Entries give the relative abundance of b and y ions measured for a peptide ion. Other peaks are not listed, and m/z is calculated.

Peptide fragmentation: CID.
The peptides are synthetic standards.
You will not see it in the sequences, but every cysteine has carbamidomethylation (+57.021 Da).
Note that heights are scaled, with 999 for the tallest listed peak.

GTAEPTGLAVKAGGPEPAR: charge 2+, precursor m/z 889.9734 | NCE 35
[343.209]=71 "y3"
[359.156]=14 "b4"
[456.209]=6 "b5"
[472.251]=5 "y4"
[491.277]=4 "y10(2+)"
[513.285]=5 "b11(2+)"
[557.257]=11 "b6"
[569.304]=78 "y5"
[577.314]=2 "b13(2+)"
[583.338]=8 "y12(2+)"
[605.825]=5 "b14(2+)"
[611.849]=45 "y13(2+)"
[614.278]=19 "b7"
[626.326]=75 "y6"
[654.351]=7 "b15(2+)"
[662.373]=13 "y14(2+)"
[683.347]=327 "y7"
[710.899]=999 "y15(2+)"
[727.362]=50 "b8"
[754.384]=403 "y8"
[767.399]=10 "b17(2+)"
[775.420]=76 "y16(2+)"
[798.399]=51 "b9"
[802.918]=14 "b18(2+)"
[810.939]=113 "y17(2+)"
[861.463]=49 "y18(2+)"
[882.479]=328 "y9"
[897.468]=42 "b10"
[981.548]=253 "y10"
[1025.563]=33 "b11"
[1052.585]=385 "y11"
[1096.600]=129 "b12"
[1153.621]=48 "b13"
[1165.669]=71 "y12"
[1210.643]=28 "b14"
[1222.690]=120 "y13"
[1323.738]=63 "y14"
[1420.791]=420 "y15"
[1436.738]=97 "b16"
[1533.791]=1 "b17"
[1604.828]=30 "b18"
[1620.870]=4 "y17"

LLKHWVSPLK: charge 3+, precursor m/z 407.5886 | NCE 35
[147.113]=140 "y1"
[178.139]=1 "b3(2+)"
[179.128]=4 "y3(2+)"
[222.644]=9 "y4(2+)"
[227.175]=130 "b2"
[246.668]=27 "b4(2+)"
[260.197]=17 "y2"
[272.179]=8 "y5(2+)"
[339.708]=125 "b5(2+)"
[355.270]=16 "b3"
[357.250]=229 "y3"
[365.218]=160 "y6(2+)"
[389.242]=455 "b6(2+)"
[432.758]=59 "b7(2+)"
[433.748]=414 "y7(2+)"
[444.282]=534 "y4"
[481.285]=88 "b8(2+)"
[492.329]=107 "b4"
[497.795]=999 "y8(2+)"
[537.827]=645 "b9(2+)"
[543.350]=212 "y5"
[554.337]=452 "y9(2+)"
[678.409]=27 "b5"
[729.429]=120 "y6"
[777.477]=23 "b6"
[864.509]=17 "b7"
[866.488]=114 "y7"
[961.562]=11 "b8"

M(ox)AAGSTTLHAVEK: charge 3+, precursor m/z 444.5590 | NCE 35
[138.581]=1 "y2(2+)"
[147.113]=32 "y1"
[188.116]=1 "y3(2+)"
[219.080]=299 "b2"
[276.155]=27 "y2"
[290.117]=125 "b3"
[292.164]=95 "y5(2+)"
[347.138]=12 "b4"
[348.706]=57 "y6(2+)"
[375.224]=29 "y3"
[399.229]=141 "y7(2+)"
[434.170]=14 "b5"
[446.261]=1 "y4"
[449.753]=73 "y8(2+)"
[479.227]=17 "b10(2+)"
[493.269]=107 "y9(2+)"
[521.780]=611 "y10(2+)"
[528.761]=27 "b11(2+)"
[535.218]=10 "b6"
[557.299]=999 "y11(2+)"
[583.320]=146 "y5"
[592.817]=418 "y12(2+)"
[593.282]=418 "b12(2+)"
[636.266]=16 "b7"
[696.404]=45 "y6"
[749.350]=7 "b8"
[797.452]=18 "y7"
[886.409]=3 "b9"
[898.499]=9 "y8"
[957.446]=1 "b10"
[985.531]=4 "y9"
[1056.514]=2 "b11"

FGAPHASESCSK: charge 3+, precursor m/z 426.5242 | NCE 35
[147.113]=21 "y1"
[205.097]=154 "b2"
[234.145]=10 "y2"
[255.627]=134 "b5(2+)"
[276.134]=57 "b3"
[291.145]=74 "b6(2+)"
[305.629]=7 "y5(2+)"
[334.661]=34 "b7(2+)"
[349.145]=47 "y6(2+)"
[373.187]=23 "b4"
[384.663]=29 "y7(2+)"
[394.175]=35 "y3"
[399.182]=67 "b8(2+)"
[453.193]=232 "y8(2+)"
[481.208]=53 "y4"
[501.719]=541 "y9(2+)"
[510.246]=51 "b5"
[522.714]=16 "b10(2+)"
[537.238]=271 "y10(2+)"
[565.748]=999 "y11(2+)"
[566.230]=734 "b11(2+)"
[610.250]=38 "y5"
[668.315]=3 "b7"
[697.282]=98 "y6"
[768.319]=79 "y7"
[884.390]=2 "b9"
[905.378]=9 "y8"
[1002.431]=2 "y9"
[1044.420]=1 "b10"